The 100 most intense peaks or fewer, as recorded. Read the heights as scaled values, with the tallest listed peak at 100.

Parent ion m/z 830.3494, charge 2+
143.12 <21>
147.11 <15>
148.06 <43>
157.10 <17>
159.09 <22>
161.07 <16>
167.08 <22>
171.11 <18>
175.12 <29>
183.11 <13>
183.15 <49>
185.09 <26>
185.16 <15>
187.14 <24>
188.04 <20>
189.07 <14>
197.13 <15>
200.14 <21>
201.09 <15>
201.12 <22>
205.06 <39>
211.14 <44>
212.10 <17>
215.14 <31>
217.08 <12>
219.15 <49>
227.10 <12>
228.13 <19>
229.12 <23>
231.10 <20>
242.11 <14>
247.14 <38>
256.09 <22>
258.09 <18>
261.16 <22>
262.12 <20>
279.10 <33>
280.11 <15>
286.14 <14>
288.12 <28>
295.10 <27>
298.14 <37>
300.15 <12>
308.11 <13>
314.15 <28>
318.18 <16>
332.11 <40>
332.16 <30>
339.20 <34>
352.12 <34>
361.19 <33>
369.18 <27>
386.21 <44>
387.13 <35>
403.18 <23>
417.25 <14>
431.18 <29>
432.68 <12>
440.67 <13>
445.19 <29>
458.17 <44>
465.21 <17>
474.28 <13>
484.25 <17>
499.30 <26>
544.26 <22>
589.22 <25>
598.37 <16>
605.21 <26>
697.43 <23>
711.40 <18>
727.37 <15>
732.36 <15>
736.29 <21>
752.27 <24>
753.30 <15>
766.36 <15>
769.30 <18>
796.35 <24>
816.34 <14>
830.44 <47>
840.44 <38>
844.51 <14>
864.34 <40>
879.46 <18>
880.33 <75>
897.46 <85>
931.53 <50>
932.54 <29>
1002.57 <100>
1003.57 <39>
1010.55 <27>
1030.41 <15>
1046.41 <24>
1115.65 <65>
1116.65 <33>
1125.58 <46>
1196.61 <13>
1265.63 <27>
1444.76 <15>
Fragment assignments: y1 = 148.06, y2 = 295.10, y3 = 352.12, y4 = 465.21, y7 = 796.35, b2 = 258.09, b3 = 387.13, b4 = 458.17, b5 = 589.22, b6 = 736.29, b7 = 864.34, y2-CH4SO = 231.10, y3-CH4SO = 288.12, y7-CH4SO = 732.36, b9-H2O = 1030.41
Likeliest peptide: C[+57.0215]PEAMFQPSFLGM[+15.9949]E, probability 0.90
Modifications: carbamidomethylation on C1 and oxidation on M13; Chemical formula: C72H106N16O23S3; Precursor mass error: +3.8 ppm; Share of listed intensity explained: 15%; Backbone bonds with an ion: 10 of 13; Neutral mass: 1658.684 Da; Peptide ends: one end was not made by the enzyme

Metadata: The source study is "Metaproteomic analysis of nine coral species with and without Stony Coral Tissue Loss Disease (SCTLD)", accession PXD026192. Conditions of this sample: organism: Meandrina meandrites; material: coral nubbin (tissue with skeleton). The proteins had been digested by trypsin. Source instrument: Orbitrap Fusion Lumos.